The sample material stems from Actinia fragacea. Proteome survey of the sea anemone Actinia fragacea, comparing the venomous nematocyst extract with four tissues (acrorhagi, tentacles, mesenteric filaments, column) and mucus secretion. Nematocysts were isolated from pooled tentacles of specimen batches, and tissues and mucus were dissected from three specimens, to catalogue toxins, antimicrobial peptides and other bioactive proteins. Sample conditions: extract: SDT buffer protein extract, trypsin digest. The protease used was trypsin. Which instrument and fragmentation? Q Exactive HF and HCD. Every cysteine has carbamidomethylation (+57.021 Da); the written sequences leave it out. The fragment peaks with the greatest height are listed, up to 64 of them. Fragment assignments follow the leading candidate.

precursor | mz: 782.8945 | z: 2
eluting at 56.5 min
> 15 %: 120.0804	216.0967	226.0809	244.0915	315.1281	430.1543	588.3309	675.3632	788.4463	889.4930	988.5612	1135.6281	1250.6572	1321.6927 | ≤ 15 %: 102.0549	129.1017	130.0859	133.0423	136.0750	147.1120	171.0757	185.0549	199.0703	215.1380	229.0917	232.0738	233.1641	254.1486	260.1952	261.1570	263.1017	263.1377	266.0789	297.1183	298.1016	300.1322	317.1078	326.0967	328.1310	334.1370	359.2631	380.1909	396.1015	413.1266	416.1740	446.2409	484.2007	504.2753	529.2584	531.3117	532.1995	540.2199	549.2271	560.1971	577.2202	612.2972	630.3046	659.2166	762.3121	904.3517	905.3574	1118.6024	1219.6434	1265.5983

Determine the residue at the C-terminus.
Lysine, K.

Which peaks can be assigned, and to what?
889.4930 y9; 244.0915 b2; 675.3632 y7; 988.5612 y10; 216.0967 a2; 1250.6572 y12; 430.1543 b4; 120.0804 imm. F; 1321.6927 y13; 1135.6281 y11; 315.1281 b3; 788.4463 y8; 588.3309 y6; 226.0809 b2-H2O; 298.1016 b3-NH3; 577.2202 b5; 147.1120 y1; 102.0549 imm. E; 413.1266 b4-NH3; 260.1952 y2; 129.1017 y1-H2O; 359.2631 y3; 334.1370 ADF internal; 317.1078 SGGD internal; 1118.6024 y11-NH3; 531.3117 y5; 130.0859 y1-NH3; 263.1017 DF internal; 549.2271 a5; 560.1971 b5-NH3; 297.1183 b3-H2O; 215.1380 TL internal

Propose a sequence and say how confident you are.
NEADFVTLSGGDVLK
Conf.: 99%

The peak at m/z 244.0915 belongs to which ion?
m/z 244.0915 is assigned as b2, that is, the first 2 residues (NE), charge 1+.

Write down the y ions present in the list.
y1, y2, y3, y5, y6, y7, y8, y9, y10, y11, y12 and y13.

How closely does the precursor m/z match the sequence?
From the calculated m/z, 782.8963, an error of -2.3 ppm follows.